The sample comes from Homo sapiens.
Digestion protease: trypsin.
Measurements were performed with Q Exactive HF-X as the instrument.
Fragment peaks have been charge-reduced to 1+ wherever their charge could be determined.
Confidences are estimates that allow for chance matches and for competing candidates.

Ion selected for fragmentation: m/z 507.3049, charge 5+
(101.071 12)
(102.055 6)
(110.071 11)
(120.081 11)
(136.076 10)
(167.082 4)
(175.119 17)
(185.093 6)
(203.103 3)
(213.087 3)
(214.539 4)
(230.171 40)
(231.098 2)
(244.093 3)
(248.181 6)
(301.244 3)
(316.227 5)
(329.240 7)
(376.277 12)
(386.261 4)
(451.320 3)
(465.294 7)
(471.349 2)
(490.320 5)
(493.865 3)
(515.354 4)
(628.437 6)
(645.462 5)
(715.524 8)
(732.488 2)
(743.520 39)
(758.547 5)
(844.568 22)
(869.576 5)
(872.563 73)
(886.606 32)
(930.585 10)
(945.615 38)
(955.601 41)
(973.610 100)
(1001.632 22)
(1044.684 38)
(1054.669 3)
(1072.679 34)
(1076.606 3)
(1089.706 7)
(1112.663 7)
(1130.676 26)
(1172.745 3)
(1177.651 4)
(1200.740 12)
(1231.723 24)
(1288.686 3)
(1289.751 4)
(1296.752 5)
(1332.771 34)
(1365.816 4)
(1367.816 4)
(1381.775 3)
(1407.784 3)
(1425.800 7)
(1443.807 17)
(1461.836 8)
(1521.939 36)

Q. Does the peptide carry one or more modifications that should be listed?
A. The answer is yes: a TMT 6/10/11-plex tag on the N-terminus, a TMT 6/10/11-plex tag on K3 and a TMT 6/10/11-plex tag on K15.

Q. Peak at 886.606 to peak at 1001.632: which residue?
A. Taking the difference yields 115.026, in agreement with aspartate (D), residue mass 115.027.

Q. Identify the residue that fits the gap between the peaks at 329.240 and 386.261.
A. Observed difference: 57.021. Matching residue: glycine (G). Residue mass: 57.021.

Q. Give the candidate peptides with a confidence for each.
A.
1. (+229.16)-VGK(+229.16)ETVQTTEDQILK(+229.16)R (confident)

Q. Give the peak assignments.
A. 175.119 is y1 | 645.462 is y3 | 758.547 is y4 | 886.606 is y5 | 1001.632 is y6 | 1130.676 is y7 | 1231.723 is y8 | 1332.771 is y9 | 329.240 is b1 | 386.261 is b2 | 743.520 is b3 | 872.563 is b4 | 973.610 is b5 | 1072.679 is b6 | 1200.740 is b7 | 515.354 is y2-NH3 | 628.437 is y3-NH3 | 869.576 is y5-NH3 | 1112.663 is y7-H2O | 1443.807 is y10-NH3 | 955.601 is b5-H2O | 1054.669 is b6-H2O | 301.244 is a1 | 715.524 is a3 | 844.568 is a4 | 945.615 is a5 | 1044.684 is a6 | 1172.745 is a7 | 185.093 is int. TT-H2O | 203.103 is int. TT | 213.087 is int. ET-H2O | 231.098 is int. ET | 244.093 is int. DQ | 471.349 is int. LK(+229.16) | 101.071 is imm. Q | 102.055 is imm. E | 230.171 is intact tag

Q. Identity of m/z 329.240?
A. At m/z 329.240: b1, corresponding to the first residue (V), charge 1+.

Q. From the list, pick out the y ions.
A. y1, y3, y4, y5, y6, y7, y8 and y9.